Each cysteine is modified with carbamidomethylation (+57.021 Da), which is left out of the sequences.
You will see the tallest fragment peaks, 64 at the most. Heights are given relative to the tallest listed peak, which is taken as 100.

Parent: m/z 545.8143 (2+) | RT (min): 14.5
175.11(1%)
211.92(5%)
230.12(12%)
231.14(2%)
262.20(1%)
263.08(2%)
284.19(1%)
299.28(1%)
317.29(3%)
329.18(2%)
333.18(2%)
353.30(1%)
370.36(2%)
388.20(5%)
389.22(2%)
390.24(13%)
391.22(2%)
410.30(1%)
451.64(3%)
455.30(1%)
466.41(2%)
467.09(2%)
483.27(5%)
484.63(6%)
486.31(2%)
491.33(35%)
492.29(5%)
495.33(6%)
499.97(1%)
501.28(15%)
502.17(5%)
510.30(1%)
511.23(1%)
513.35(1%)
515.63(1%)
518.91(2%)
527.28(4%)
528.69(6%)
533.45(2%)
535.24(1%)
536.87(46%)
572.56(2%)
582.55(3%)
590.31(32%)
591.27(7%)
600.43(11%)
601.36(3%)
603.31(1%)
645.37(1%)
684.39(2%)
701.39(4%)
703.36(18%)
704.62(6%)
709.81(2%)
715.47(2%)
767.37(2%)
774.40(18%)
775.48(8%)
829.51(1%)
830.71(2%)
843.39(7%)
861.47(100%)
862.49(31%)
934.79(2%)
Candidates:
1. TKSALVTGASR: 99%
Modifications: none
Precursor mass error: -0.2 ppm
Explained intensity: 83%
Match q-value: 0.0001
Protein match: 3-oxoacyl-[acyl-carrier-protein] reductase FabG (fabG, P0A0H9)
Taxon: Staphylococcus aureus
Measured neutral mass: 1089.614 Da
Peak annotations:
m/z 333.18: y3+
m/z 390.24: y4+
m/z 491.33: y5+
m/z 590.31: y6+
m/z 703.36: y7+
m/z 774.40: y8+
m/z 861.47: y9+
m/z 495.33: y10++
m/z 230.12: b2+
m/z 317.29: b3+
m/z 388.20: b4+
m/z 501.28: b5+
m/z 600.43: b6+
m/z 701.39: b7+
m/z 843.39: y9-H2O+
m/z 486.31: y10-H2O++
m/z 483.27: b5-H2O+
m/z 536.87: precursor-H2O++
m/z 389.22: b4+ M+1
m/z 391.22: y4+ M+1
m/z 492.29: y5+ M+1
m/z 502.17: b5+ M+1
m/z 591.27: y6+ M+1
m/z 601.36: b6+ M+1
m/z 775.48: y8+ M+1
m/z 862.49: y9+ M+1

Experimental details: Source organism: Staphylococcus aureus. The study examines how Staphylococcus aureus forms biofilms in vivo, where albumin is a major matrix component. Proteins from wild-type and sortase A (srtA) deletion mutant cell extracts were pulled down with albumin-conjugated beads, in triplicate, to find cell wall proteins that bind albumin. The sample: genotype: srtA deletion; treatment: albumin bait; extract: albumin pull-down. The protein sample was treated with trypsin for digestion. Spectra were recorded on LTQ Orbitrap Elite using CID fragmentation. Fragment tolerance: 0.5 m/z.